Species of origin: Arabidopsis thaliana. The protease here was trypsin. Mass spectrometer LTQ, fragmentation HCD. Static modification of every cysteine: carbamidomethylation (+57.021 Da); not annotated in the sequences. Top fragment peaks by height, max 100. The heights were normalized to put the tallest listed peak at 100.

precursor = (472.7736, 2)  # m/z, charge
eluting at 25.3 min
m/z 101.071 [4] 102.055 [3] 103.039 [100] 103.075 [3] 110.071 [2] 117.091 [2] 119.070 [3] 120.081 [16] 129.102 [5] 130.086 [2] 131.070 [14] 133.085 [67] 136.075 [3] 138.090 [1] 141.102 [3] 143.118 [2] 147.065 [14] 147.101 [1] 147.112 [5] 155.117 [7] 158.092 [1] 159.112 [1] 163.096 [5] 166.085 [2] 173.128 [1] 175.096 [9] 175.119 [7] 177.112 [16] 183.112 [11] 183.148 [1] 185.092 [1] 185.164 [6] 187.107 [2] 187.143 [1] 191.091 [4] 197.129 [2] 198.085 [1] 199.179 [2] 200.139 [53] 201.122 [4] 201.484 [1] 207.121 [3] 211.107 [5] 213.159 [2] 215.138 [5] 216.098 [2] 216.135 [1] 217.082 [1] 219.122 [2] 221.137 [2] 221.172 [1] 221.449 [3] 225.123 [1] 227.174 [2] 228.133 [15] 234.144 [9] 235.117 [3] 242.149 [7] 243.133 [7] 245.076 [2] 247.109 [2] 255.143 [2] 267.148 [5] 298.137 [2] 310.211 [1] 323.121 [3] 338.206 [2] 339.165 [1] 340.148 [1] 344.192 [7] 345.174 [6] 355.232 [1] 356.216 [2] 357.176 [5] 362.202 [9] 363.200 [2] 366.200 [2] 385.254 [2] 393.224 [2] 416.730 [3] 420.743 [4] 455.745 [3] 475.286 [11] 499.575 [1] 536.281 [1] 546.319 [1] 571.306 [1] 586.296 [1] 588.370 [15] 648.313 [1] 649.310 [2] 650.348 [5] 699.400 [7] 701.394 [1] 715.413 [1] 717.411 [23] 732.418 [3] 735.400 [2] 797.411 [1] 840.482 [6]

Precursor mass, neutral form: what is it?
It comes to 943.533 Da, via (m/z − 1.00728) × 2.

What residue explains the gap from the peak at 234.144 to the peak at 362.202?
The difference is 128.058, which corresponds to glutamine (Q), residue mass 128.059.

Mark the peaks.
200.14 = a2, 717.41 = y6, 228.13 = b2, 588.37 = y5, 475.29 = y4, 362.20 = y3, 234.14 = y2, 699.40 = y6-H2O, 344.19 = y3-H2O, 345.17 = y3-NH3, 357.18 = b3, 129.10 = y1-H2O, 147.11 = y1, 211.11 = b2-NH3, 101.07 = imm(Q), 102.06 = imm(E), 356.22 = internal LEL, 130.09 = y1-NH3, 338.21 = internal LEL-H2O, 340.15 = b3-NH3, 216.14 = y2-H2O, 339.17 = b3-H2O, 355.23 = internal LLQ

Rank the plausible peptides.
1. NLELLQSK (99%)

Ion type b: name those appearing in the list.
b2 and b3.